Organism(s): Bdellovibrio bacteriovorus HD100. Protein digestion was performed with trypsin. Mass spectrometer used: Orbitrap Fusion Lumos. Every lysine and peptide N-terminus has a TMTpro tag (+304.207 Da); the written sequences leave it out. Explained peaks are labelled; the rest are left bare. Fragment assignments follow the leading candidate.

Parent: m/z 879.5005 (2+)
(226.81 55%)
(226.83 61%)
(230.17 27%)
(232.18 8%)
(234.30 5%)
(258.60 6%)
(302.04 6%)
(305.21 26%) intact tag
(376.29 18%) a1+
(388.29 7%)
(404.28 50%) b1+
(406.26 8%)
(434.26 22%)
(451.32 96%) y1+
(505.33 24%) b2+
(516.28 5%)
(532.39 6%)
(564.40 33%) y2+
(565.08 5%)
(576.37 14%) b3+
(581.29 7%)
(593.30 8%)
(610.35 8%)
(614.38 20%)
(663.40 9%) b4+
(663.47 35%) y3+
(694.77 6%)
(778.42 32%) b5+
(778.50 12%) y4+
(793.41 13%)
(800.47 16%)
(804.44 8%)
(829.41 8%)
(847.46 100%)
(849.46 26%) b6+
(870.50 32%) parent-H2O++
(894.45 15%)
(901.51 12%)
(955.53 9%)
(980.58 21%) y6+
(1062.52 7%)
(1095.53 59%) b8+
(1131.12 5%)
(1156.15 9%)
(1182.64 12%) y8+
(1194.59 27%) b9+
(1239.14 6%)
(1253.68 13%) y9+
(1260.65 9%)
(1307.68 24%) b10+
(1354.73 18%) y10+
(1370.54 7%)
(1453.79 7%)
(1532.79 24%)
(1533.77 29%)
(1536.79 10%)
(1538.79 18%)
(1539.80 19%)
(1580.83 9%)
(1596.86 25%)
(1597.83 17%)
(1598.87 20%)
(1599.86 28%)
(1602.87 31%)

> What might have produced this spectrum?
VTASDAMDVIK (99%)

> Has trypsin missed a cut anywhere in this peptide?
No missed cleavages.

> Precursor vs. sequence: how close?
A theoretical m/z of 879.5018 puts the error at -1.5 ppm.